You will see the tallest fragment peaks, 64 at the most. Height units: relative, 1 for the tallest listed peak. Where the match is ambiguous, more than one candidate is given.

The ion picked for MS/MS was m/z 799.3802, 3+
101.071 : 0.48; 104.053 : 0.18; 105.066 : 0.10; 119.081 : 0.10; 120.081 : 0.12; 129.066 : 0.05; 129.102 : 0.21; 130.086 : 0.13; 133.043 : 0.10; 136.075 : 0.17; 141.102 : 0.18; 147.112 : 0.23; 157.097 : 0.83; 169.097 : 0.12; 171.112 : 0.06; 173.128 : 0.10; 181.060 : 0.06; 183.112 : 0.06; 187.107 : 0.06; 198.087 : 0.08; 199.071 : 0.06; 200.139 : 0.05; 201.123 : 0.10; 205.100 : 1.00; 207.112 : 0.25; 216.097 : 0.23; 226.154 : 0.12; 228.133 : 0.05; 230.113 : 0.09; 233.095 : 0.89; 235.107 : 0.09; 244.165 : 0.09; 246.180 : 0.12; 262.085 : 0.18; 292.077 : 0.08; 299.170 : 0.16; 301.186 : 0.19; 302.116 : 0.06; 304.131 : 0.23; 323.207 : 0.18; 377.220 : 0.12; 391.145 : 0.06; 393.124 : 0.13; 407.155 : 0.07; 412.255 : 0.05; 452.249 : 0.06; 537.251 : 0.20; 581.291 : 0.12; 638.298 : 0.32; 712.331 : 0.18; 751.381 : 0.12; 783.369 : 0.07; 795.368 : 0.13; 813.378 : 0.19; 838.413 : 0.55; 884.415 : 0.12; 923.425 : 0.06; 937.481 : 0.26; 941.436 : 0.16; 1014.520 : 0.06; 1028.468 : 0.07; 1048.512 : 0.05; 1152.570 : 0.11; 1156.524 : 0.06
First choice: TMAPPKEEMTQSQVSITC[Carbamidomethyl]MVK
Match confidence: 99%
PTMs: carbamidomethylation on C18; Formula: C99H170N26O34S4; Monoisotopic mass: 2395.1256 Da; Precursor mass error: -2.8 ppm; Observed mass: 2395.119 Da; Cleavage: one end was not made by the enzyme; Residues whose order the peaks leave open: T1-M2, P4-E8, M9-Q11, S12-Q13
Fragment ions:
ion	m/z
imm(Q)	101.071
imm(M)	104.053
y_1-H2O	129.102
y_1-NH3	130.086
imm(C(cam))	133.043
int. AP-CO	141.102
y_1	147.112
int. AP	169.097
int. SI-CO	173.128
int. SI-H2O	183.112
int. VS	187.107
int. QS-H2O	198.087
int. QV-CO	200.139
int. SI	201.123
a_2	205.100
int. QS	216.097
int. PK	226.154
int. QV	228.133
int. TQ	230.113
b_2	233.095
y_2	246.180
int. TC[Carbamidomethyl]	262.085
int. C[Carbamidomethyl]M	292.077
b_3	304.131
int. PPK	323.207
y_3	377.220
int. C[Carbamidomethyl]MV	391.145
int. TC[Carbamidomethyl]M	393.124
int. PPKE	452.249
y_4	537.251
int. PPKEE	581.291
y_5	638.298
int. PPKEEM	712.331
y_6	751.381
y_7	838.413
b_8	884.415
y_8	937.481
y_16-NH3(2+)	941.436
y_9-NH3	1048.512
y_10	1152.570

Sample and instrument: The material is from Rattus norvegicus. The digest was prepared with trypsin.